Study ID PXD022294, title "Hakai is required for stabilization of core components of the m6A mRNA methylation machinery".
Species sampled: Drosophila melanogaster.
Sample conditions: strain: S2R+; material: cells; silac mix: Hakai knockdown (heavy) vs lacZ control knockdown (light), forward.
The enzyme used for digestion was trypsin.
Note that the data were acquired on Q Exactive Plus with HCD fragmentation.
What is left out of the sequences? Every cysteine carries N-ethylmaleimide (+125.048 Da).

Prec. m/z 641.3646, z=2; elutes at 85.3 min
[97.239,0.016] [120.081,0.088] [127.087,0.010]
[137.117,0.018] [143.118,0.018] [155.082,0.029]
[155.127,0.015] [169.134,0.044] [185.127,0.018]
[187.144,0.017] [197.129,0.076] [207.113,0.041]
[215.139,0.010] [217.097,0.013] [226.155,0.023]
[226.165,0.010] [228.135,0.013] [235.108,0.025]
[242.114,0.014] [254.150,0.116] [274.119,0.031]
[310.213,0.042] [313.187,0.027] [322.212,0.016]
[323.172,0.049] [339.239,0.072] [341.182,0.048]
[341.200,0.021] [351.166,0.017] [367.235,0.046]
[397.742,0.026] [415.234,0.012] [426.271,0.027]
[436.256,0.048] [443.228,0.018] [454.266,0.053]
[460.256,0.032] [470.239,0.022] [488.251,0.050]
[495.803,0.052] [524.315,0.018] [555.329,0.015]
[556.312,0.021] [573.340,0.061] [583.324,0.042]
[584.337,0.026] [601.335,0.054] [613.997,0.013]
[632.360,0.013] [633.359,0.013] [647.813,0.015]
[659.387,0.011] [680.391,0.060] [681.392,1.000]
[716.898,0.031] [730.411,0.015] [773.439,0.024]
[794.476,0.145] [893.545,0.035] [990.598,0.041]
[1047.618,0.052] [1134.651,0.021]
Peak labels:
mz,ion
185.127,y1
584.337,y5
681.392,y6
341.200,y6 2+
794.476,y7
397.742,y7 2+
893.545,y8
990.598,y9
495.803,y9 2+
1047.618,y10
524.315,y10 2+
1134.651,y11
235.108,b2
488.251,b5
601.335,b6
217.097,b2-H2O
274.119,b3-H2O
470.239,b5-H2O
583.324,b6-H2O
207.113,a2
460.256,a5
573.340,a6
632.360,prec-H2O 2+
127.087,internal-GP-CO
155.082,internal-GP
169.134,internal-PV-CO
187.144,internal-TL-CO
197.129,internal-PV
215.139,internal-TL
242.114,internal-SGP
254.150,internal-GPV
310.213,internal-PVI
341.182,internal-SGPV
367.235,internal-GPVI
120.081,immonium F
Suggested sequence: FSGPVIPGQTLR[+10.0083] (prob. 99%)
Modified residues: a heavy SILAC label on R12 | Calculated monoisotopic mass: 1280.7116 Da | Intensity explained: 78% | Bond coverage: 8 of 11 | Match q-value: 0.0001 | Stretches of unproven order: G8-L11